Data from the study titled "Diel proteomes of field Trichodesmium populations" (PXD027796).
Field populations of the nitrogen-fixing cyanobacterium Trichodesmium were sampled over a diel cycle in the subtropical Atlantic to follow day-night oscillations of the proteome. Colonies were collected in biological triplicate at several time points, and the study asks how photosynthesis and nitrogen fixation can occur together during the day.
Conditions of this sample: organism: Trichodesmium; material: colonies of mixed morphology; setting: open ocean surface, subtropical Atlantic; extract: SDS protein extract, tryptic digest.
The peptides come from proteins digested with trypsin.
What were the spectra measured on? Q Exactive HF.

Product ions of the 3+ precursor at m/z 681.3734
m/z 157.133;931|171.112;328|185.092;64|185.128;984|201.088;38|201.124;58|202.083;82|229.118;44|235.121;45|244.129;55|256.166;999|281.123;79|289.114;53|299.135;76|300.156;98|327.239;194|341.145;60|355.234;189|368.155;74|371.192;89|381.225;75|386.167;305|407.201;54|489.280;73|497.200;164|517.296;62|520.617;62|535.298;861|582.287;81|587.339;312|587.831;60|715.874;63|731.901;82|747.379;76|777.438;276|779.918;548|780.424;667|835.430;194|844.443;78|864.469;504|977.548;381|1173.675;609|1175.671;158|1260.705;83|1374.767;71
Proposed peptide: AIAVEPSNSPVLSGGKPGPHK
P(correct): 99%
Formula: C90H148N26O28; Calculated monoisotopic mass: 2041.0956 Da; Precursor mass error: +1.3 ppm; Intensity explained: 89%; Backbone bonds with an ion: 11 of 20; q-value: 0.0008; Measured neutral mass: 2041.098 Da; Termini: one end was not made by the enzyme
Explained peaks:
m/z 157.133;931 a2+|171.112;328 int(AV)|185.092;64 int(PS)|185.128;984 b2+|201.088;38 ?|201.124;58 int(LS)|202.083;82 int(SN)|229.118;44 int(VE)|235.121;45 int(PH)|244.129;55 ?|256.166;999 b3+|281.123;79 int(PSN-H2O)|289.114;53 int(SNS)|299.135;76 int(PSN)|300.156;98 int(AVE)|327.239;194 a4+|341.145;60 ?|355.234;189 b4+|368.155;74 ?|371.192;89 ?|381.225;75 y3+|386.167;305 int(PSNS)|407.201;54 ?|489.280;73 y10++|497.200;164 ?|517.296;62 ?|520.617;62 ?|535.298;861 y5+|582.287;81 int(PSNSPV)|587.339;312 y12++|587.831;60 ?|715.874;63 ?|731.901;82 ?|747.379;76 ?|777.438;276 y8+|779.918;548 y16++|780.424;667 y16++ M+1|835.430;194 y17-H2O++|844.443;78 y17++|864.469;504 y9+|977.548;381 y10+|1173.675;609 y12+|1175.671;158 ?|1260.705;83 y13+|1374.767;71 ?